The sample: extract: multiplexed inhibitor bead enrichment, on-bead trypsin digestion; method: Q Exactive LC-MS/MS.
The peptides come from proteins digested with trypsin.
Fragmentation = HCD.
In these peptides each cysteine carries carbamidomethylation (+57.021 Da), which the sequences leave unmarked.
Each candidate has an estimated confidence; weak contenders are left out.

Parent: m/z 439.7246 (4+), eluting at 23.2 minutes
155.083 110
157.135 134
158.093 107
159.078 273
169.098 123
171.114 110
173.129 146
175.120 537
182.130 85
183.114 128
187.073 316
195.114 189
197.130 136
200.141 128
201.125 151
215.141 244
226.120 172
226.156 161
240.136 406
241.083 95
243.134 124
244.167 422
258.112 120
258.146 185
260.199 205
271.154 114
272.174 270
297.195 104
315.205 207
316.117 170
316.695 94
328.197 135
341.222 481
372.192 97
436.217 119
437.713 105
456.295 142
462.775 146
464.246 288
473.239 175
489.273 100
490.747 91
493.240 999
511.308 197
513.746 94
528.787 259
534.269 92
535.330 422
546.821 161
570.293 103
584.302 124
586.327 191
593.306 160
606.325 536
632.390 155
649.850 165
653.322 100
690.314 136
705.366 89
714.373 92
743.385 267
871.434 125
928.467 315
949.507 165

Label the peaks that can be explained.
175.12 y1 +R, 436.22 y4 +SSS, 493.24 y5 +G, 606.33 y6 +L, 743.39 y7 +H, 372.19 y7++, 928.47 y9 +GQ, 528.79 y10++ +K, 593.31 y11++ +E, 649.85 y12++ +L, 714.37 y13++ +E, 158.09 y1-NH3, 584.30 y11-H2O++, 705.37 y13-H2O++, 240.14 int. LGS-H2O, 258.11 int. AGE, 258.15 int. LGS, 316.12 int. GEE

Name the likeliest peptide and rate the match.
* AAGEELEKGQHLGSSSR	99%

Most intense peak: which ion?
The peak at m/z 493.240 is assigned to y5, which represents the last 5 residues (GSSSR), charge 1+.

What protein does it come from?
Mediator of RNA polymerase II transcription subunit 12 (MED12, Q93074), residues 1446 to 1462.

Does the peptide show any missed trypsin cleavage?
1 missed, following K8.